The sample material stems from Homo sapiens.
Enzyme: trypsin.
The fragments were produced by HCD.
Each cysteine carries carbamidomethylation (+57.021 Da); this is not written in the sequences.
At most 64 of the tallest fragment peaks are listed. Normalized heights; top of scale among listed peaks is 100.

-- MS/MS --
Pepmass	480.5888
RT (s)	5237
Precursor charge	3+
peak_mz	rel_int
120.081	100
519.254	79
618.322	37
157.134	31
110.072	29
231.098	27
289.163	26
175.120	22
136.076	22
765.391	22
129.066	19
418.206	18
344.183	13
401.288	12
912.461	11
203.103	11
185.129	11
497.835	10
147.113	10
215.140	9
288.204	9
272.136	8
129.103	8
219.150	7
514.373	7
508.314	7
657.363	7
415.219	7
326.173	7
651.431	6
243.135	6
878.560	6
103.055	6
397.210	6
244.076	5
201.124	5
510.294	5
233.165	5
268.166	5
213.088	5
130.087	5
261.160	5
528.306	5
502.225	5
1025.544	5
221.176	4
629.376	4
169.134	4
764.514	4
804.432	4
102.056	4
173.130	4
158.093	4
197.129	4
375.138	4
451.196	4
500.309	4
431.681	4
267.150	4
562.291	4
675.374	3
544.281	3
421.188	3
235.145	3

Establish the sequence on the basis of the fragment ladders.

With a charge of 3+, the precursor at m/z 480.5888 amounts to 1438.745 Da as a neutral molecule.

Take water plus a proton (19.018) as the start and read the y series from the C-terminus:
y1 175.120: +156.102 = R
y2 289.163: +114.043 = N
y3 418.206: +129.043 = E
y4 519.254: +101.048 = T
y5 618.322: +99.068 = V
y6 765.391: +147.069 = F
y7 912.461: +147.070 = F
y8 1025.544: +113.083 = L/I
From the last y ion up to MH+: 414.21 = a gap, not read here

The b-ion series, read from the N-terminus, with a start of 1.007 (one proton):
b2 185.129: +184.122 = perhaps A + L/I (order unknown)
b4 415.219: +230.090 = perhaps E + T, or M + V (order unknown)
b5 528.306: +113.087 = L/I
b6 675.374: +147.068 = F

Combined: [184.122 Da][230.090 Da]LFFVTENR. These steps give only the mass of each gap. Read L as L or I.

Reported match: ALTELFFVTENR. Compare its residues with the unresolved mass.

AL accounts for the 184.122 gap (calc. 184.121).
TE accounts for the 230.090 gap (calc. 230.090).
Its calculated mass is 1438.746 Da, and the precursor gives 1438.745.

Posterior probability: 0.99
Peak annotations: {"E immonium": 102.056, "F immonium": 120.081, "a2": 157.134, "y1-NH3": 158.093, "int. VT-CO": 173.130, "y1": 175.120, "b2": 185.129, "int. LT-H2O": 197.129, "int. VT": 201.124, "int. TE-CO": 203.103, "int. TE-H2O": 213.088, "int. LT": 215.140, "int. TE": 231.098, "int. LF-CO": 233.165, "int. EL": 243.135, "int. LF": 261.160, "b3-H2O": 268.166, "y2-NH3": 272.136, "y2": 289.163, "int. LTE-H2O": 326.173, "int. LTE": 344.183, "b4-H2O": 397.210, "b4": 415.219, "y3": 418.206, "a5": 500.309, "y4-NH3": 502.225, "b5-H2O": 510.294, "y4": 519.254, "b5": 528.306, "y5": 618.322, "b6-H2O": 657.363, "b6": 675.374, "y6": 765.391, "b7-H2O": 804.432, "y7": 912.461, "y8": 1025.544}